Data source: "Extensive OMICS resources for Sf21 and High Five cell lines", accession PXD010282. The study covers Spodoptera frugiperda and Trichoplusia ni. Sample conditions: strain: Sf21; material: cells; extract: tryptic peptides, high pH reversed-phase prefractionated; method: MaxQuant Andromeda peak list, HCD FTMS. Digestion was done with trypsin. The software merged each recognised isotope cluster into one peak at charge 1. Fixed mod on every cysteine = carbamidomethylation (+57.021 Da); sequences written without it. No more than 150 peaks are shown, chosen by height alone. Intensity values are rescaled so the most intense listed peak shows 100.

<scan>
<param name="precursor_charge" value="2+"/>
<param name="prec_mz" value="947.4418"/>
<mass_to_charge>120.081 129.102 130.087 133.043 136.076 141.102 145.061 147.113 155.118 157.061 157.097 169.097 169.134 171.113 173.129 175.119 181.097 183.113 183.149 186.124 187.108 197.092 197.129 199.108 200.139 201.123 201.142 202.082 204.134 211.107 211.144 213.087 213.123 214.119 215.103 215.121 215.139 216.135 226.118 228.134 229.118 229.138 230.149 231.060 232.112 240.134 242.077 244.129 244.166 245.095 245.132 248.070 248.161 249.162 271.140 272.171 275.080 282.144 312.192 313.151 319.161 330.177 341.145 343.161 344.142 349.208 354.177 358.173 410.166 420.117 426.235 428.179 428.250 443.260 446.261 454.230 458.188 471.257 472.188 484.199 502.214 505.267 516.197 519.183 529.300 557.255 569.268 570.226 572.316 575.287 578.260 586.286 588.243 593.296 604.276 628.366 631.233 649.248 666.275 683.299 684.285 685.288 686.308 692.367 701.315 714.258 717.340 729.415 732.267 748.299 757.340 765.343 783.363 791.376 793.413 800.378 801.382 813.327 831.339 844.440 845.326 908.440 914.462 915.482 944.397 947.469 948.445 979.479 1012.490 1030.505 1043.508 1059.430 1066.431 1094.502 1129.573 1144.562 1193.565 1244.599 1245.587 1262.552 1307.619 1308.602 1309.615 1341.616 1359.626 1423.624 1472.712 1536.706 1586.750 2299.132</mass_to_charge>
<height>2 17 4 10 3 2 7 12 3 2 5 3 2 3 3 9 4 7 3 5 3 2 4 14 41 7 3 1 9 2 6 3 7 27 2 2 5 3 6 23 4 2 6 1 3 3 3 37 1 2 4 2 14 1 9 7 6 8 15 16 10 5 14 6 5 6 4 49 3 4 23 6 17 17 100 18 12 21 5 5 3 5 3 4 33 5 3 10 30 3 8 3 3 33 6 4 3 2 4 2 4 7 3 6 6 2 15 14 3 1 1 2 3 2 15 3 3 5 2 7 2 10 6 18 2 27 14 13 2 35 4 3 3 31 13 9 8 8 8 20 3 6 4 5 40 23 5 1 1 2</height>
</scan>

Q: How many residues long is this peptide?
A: The peptide is 18 residues long.

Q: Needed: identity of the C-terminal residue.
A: Lysine [K].

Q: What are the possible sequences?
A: SGVNIDDVDADTVM[Oxidation]PTTK
Reliability: 99%

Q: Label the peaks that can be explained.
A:
| m/z | ion |
|---|---|
| 129.102 | y1-H2O |
| 130.087 | y1-NH3 |
| 145.061 | b2 |
| 147.113 | y1 |
| 216.135 | a3 |
| 226.118 | b3-H2O |
| 230.149 | y2-H2O |
| 244.129 | b3 |
| 245.132 | b3 isotope |
| 248.161 | y2 |
| 249.162 | y2 isotope |
| 271.140 | GVN internal |
| 330.177 | a4 |
| 341.145 | b4-NH3 |
| 343.161 | NID internal |
| 349.208 | y3 |
| 358.173 | b4 |
| 428.250 | y4-H2O |
| 443.260 | a5 |
| 446.261 | y4 |
| 454.230 | b5-NH3 |
| 458.188 | NIDD internal |
| 471.257 | b5 |
| 529.300 | y5-CH4SO |
| 575.287 | y5-H2O |
| 586.286 | b6 |
| 593.296 | y5 |
| 628.366 | y6-CH4SO |
| 683.299 | b7-H2O |
| 684.285 | b7-NH3 |
| 692.367 | y6 |
| 701.315 | b7 |
| 729.415 | y7-CH4SO |
| 793.413 | y7 |
| 800.378 | b8 |
| 844.440 | y8-CH4SO |
| 908.440 | y8 |
| 915.482 | y9-CH4SO |
| 979.479 | y9 |
| 1030.505 | y10-CH4SO |
| 1094.502 | y10 |
| 1129.573 | y11-CH4SO |
| 1193.565 | y11 |
| 1244.599 | y12-CH4SO |
| 1308.602 | y12 |
| 1309.615 | y12 isotope |
| 1359.626 | y13-CH4SO |
| 1423.624 | y13 |
| 1472.712 | y14-CH4SO |
| 1536.706 | y14 |
| 1586.750 | y15-CH4SO |

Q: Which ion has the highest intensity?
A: m/z 446.261 = y4; the last 4 residues (PTTK), charge 1+.

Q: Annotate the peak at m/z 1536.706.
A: m/z 1536.706 is assigned as y14, that is, the last 14 residues (IDDVDADTVMPTTK), charge 1+.

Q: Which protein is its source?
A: LOW QUALITY PROTEIN: DENN domain-containing protein 5B (LOC118263465, A0A9R0EAU6, Spodoptera frugiperda), residues 496 to 513 (other genes whose proteins hold it: 1).